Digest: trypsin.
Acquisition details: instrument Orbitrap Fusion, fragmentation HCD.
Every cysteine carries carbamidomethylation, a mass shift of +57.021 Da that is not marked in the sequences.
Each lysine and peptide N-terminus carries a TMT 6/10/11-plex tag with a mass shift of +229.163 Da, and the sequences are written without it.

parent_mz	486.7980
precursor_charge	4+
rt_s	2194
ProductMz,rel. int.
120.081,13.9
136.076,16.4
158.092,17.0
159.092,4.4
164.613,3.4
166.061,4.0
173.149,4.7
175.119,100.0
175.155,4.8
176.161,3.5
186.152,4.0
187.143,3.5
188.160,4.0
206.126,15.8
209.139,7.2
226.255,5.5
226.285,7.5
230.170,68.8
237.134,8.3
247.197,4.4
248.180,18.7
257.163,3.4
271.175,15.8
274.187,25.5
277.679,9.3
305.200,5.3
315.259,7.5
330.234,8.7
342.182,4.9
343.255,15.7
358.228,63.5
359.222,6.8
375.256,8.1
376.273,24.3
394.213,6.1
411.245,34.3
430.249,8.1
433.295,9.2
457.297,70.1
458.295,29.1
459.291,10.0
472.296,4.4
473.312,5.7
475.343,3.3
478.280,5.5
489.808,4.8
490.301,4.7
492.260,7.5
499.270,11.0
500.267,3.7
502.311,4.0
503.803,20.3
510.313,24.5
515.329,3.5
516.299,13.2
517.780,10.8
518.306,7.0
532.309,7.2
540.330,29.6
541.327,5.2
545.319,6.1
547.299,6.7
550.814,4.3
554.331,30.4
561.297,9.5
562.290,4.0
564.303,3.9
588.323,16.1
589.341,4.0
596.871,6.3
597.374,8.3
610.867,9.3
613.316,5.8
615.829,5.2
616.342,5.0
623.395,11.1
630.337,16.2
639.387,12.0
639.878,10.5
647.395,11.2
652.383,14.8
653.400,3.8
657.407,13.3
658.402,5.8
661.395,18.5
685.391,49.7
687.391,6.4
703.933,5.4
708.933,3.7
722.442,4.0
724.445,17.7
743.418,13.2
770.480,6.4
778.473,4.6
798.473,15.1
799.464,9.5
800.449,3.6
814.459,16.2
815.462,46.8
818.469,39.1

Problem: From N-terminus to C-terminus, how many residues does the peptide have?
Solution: It has 15 residues.

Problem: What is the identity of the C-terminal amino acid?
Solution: R (arginine).

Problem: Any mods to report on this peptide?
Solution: None.

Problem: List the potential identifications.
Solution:
1. QPLARPNTLTLVHVR (0.99)

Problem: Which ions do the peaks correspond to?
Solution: y1-NH3 = 158.092 | y1 = 175.119 | y3++ = 206.126 | tag ion = 230.170 | y2-NH3 = 257.163 | y2 = 274.187 | a1 = 330.234 | b1 = 358.228 | y3 = 411.245 | b7++ = 503.803 | y4 = 510.313 | y9-NH3++ = 518.306 | b8-H2O++ = 545.319 | b8++ = 554.331 | b9++ = 610.867 | y5 = 623.395 | b10-H2O++ = 652.383 | b10++ = 661.395 | b11-H2O++ = 708.933 | y6 = 724.445 | b5-NH3 = 778.473

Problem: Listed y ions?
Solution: y1, y2, y3, y4, y5 and y6.

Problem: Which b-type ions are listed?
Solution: b1, b7, b8, b9 and b10.

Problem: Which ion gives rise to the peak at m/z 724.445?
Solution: The ion y6 accounts for m/z 724.445: the last 6 residues (TLVHVR), charge 1+.

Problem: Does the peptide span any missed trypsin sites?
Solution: The peptide contains none.